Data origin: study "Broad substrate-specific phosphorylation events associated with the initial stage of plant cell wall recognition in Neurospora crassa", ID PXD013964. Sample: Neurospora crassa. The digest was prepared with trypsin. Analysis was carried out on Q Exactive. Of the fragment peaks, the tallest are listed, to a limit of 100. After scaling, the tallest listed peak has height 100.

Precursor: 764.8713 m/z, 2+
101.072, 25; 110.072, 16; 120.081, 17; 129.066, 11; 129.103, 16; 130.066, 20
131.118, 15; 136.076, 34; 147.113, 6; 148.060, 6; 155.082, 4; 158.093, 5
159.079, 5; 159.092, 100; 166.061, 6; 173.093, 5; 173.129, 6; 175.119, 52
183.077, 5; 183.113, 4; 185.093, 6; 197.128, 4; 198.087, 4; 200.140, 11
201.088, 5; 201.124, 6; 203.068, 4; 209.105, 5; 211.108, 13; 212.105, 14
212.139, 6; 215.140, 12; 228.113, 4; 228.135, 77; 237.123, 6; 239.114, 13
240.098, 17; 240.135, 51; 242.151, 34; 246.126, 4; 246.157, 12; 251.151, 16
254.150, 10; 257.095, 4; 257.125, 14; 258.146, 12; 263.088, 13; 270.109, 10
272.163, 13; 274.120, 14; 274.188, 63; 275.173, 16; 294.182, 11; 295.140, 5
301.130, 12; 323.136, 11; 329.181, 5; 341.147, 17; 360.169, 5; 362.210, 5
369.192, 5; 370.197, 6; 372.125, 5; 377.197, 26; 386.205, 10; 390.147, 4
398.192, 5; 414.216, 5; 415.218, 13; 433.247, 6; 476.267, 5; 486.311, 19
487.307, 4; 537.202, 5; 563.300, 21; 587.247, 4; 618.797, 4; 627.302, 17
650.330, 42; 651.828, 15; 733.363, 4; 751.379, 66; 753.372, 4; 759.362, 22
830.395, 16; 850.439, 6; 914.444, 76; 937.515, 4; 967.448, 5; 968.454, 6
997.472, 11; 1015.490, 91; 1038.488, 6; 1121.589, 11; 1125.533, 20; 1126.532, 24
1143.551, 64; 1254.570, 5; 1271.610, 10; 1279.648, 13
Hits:
#1 GSLQQTYTSSVMAR (99%)
Calculated monoisotopic mass: 1527.7351 Da
Explained intensity: 47%
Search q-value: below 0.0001
Neutral mass: 1527.728 Da
Order not shown by the fragments: G1-L3
Fragment ions:
m/z 101.07: immonium Q
m/z 136.08: immonium Y
m/z 158.09: y1-NH3
m/z 173.13: int SL-CO
m/z 175.12: y1
m/z 183.11: int SL-H2O
m/z 201.12: int SL
m/z 240.14: b3-H2O
m/z 242.15: int LQ
m/z 246.16: y2
m/z 257.13: int QQ
m/z 258.15: b3
m/z 329.18: int SLQ
m/z 360.17: y3-NH3
m/z 377.20: y3
m/z 386.21: b4
m/z 476.27: y4
m/z 563.30: y5
m/z 627.30: y11-H2O 2+
m/z 650.33: y6
m/z 733.36: y7-H2O
m/z 751.38: y7
m/z 914.44: y8
m/z 997.47: y9-H2O
m/z 1015.49: y9
m/z 1125.53: y10-H2O
m/z 1126.53: y10-NH3
m/z 1143.55: y10
m/z 1271.61: y11